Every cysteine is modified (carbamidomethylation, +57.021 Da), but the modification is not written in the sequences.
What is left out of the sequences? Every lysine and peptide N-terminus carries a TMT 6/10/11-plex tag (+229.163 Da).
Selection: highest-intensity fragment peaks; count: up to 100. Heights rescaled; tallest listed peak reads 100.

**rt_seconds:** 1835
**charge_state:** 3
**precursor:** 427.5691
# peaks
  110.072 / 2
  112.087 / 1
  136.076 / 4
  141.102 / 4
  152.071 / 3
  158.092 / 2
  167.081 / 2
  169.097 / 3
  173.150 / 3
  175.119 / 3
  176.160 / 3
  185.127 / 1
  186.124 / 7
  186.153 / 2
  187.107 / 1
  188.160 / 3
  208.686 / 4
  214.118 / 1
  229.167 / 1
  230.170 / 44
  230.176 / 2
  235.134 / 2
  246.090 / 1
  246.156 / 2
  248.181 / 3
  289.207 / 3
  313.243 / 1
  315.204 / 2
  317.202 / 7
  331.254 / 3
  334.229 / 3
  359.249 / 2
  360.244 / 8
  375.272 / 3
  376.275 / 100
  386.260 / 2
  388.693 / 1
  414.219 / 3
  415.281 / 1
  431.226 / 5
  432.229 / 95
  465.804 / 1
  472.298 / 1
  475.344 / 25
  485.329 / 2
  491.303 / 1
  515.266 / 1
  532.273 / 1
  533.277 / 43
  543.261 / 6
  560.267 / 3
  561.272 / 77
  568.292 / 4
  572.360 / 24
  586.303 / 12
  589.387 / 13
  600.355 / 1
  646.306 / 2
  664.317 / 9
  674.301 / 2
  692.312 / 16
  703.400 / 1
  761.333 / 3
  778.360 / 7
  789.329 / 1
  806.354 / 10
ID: SDEMNVK [99%]
Mods: only the fixed ones | Mass error: +0.5 ppm | Intensity explained: 82% | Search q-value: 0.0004 | From protein: Myosin light polypeptide 6 (MYL6, P60660) | Residues: 57-63 | Protein's organism: Homo sapiens | Residues the ladder does not order: none
Fragment matches:
376.275 y1
475.344 y2
589.387 y3
317.202 b1
432.229 b2
561.272 b3
692.312 b4
806.354 b5
359.249 y1-NH3
572.360 y3-NH3
703.400 y4-NH3
414.219 b2-H2O
543.261 b3-H2O
674.301 b4-H2O
789.329 b5-NH3
289.207 a1
533.277 a3
664.317 a4
778.360 a5
186.124 internal-NV-CO
214.118 internal-NV
246.090 internal-MN
230.170 whole tag

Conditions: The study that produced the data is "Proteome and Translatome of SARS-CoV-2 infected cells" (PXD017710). The biological source of the sample is Homo sapiens. Methanol/chloroform precipitation, urea lysis, LysC/trypsin digestion, C18 SepPak desalting, TMT labelling, pooling, high-pH reversed-phase fractionation (8 fractions); Q Exactive HF. Sample conditions: run type: fraction series; material: cells; fraction: 2. The enzyme used for digestion was trypsin. Peptides were fragmented with HCD and the spectra were recorded on Q Exactive HF.